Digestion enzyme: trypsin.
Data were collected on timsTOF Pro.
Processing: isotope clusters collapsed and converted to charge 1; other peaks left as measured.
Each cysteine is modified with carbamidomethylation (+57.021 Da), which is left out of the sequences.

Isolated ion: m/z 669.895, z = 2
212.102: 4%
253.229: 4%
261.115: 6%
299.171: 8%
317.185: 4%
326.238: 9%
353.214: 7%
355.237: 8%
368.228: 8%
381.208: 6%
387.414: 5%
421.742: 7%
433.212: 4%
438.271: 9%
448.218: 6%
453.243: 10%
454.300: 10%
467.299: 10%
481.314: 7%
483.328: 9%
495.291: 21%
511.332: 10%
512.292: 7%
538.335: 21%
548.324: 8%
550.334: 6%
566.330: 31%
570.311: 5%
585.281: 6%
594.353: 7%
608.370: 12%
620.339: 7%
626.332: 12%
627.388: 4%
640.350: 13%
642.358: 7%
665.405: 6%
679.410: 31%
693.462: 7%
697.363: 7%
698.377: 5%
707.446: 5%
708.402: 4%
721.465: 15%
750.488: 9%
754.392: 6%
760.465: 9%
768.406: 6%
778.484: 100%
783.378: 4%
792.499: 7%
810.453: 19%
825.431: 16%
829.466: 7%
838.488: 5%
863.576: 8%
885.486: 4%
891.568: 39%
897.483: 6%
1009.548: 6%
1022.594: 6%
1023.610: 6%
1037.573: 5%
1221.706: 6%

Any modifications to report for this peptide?
No, none.

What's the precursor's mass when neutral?
First m/z − 1.00728, then × 2: 1337.775 Da.

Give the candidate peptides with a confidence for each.
  LVLAGGPLGIMQAV (confidence 99%)

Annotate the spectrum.
- 212.102: internal GGP
- 299.171: y3-H2O
- 317.185: y3
- 326.238: b3
- 448.218: y4
- 454.300: b5
- 483.328: a6
- 511.332: b6
- 512.292: internal PLGIM
- 608.370: b7
- 640.350: internal PLGIMQ
- 693.462: a8
- 721.465: b8
- 750.488: a9
- 760.465: b9-H2O
- 778.484: b9
- 863.576: a10
- 885.486: y9
- 891.568: b10
- 1022.594: b11
- 1221.706: b13

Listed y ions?
y3, y4 and y9.

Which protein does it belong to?
Isovaleryl-CoA dehydrogenase, mitochondrial (Ivd, Q9JHI5), residues 286 to 299.

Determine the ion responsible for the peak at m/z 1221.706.
It is b13 at m/z 1221.706: the first 13 residues (LVLAGGPLGIMQA), charge 1+.

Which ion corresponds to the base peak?
m/z 778.484: b9, the first 9 residues (LVLAGGPLG), charge 1+.